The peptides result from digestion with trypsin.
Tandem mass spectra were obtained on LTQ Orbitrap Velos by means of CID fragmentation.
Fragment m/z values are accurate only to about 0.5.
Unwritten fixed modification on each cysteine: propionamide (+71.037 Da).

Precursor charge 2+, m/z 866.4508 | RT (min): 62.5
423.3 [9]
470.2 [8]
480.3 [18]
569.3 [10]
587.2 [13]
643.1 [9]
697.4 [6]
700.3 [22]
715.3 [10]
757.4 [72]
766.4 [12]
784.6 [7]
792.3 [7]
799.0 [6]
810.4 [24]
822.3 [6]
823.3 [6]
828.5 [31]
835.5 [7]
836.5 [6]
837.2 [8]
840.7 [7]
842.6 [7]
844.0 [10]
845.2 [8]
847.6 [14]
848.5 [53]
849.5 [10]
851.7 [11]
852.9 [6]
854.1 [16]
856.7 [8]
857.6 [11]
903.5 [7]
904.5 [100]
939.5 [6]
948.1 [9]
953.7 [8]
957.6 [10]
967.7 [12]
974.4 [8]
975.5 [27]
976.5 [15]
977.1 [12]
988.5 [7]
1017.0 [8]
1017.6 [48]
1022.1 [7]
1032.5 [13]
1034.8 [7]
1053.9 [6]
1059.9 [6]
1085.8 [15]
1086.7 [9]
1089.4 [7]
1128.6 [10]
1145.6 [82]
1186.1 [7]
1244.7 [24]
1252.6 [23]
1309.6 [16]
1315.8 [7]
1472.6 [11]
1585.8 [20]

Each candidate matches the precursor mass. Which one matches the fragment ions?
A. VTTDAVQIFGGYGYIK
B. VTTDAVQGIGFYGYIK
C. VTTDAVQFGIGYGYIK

Select A (VTTDAVQIFGGYGYIK). Matched b and y ions stand at 21 for A, 16 for B and 17 for C.

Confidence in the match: 99%
Peak identities: 904.5 y8; 1145.6 y10; 757.4 y7; 1017.6 y9; 828.5 b8; 975.5 b9; 1244.7 y11; 810.4 b8-H2O; 1252.6 b12; 700.3 y6; 1585.8 b15; 480.3 y4; 1309.6 b13; 976.5 b9 isotope; 1032.5 b10; 587.2 b6; 766.4 y14 2+; 1472.6 b14; 857.6 prec-H2O 2+; 1128.6 y10-NH3; 715.3 b7; 957.6 b9-H2O; 569.3 b6-H2O; 423.3 y3; 470.2 b5-H2O; 1089.4 b11; 1315.8 y12; 697.4 b7-H2O